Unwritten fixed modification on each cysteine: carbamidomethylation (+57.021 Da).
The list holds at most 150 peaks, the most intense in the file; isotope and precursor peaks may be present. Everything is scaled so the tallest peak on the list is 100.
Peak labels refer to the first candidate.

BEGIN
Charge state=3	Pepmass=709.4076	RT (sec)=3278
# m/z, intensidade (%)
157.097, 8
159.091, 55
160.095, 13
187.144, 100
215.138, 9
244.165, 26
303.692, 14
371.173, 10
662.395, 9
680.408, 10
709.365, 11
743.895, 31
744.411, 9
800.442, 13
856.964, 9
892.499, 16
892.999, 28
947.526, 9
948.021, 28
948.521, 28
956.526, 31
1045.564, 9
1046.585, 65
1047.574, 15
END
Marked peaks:
* 244.17 = y2
* 680.41 = y6
* 743.90 = y14++
* 800.44 = y15++
* 892.50 = y17++
* 956.53 = y18++
* 215.14 = b2
* 662.40 = y6-H2O
* 947.53 = y18-H2O++
* 948.02 = y18-NH3++
* 187.14 = a2
* 893.00 = y17++ M+1
* 948.52 = y18-NH3++ M+1
Peptide matches:
1. TLQALIDAGHEIALVVTHPK, probability 0.90
PTMs: none
Chemical formula: C96H160N26O28
Calculated monoisotopic mass: 2125.1895 Da
Explained intensity: 61%
Backbone bonds with an ion: 6 of 19
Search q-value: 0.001
Protein: Methionyl-tRNA formyltransferase (RAM_25660, A0A9R0NZR5)
Location: 15-34
Protein's organism: Amycolatopsis mediterranei
Precursor neutral mass: 2125.201 Da
Residues whose order the peaks leave open: T1-L2, A4-L5, D7-L14, V15-H18, P19-K20

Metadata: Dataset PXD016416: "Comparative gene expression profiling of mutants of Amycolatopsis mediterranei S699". The sample comes from Amycolatopsis mediterranei S699. Sample conditions: material: cells. Protease used: trypsin. What were the spectra measured on? Q Exactive.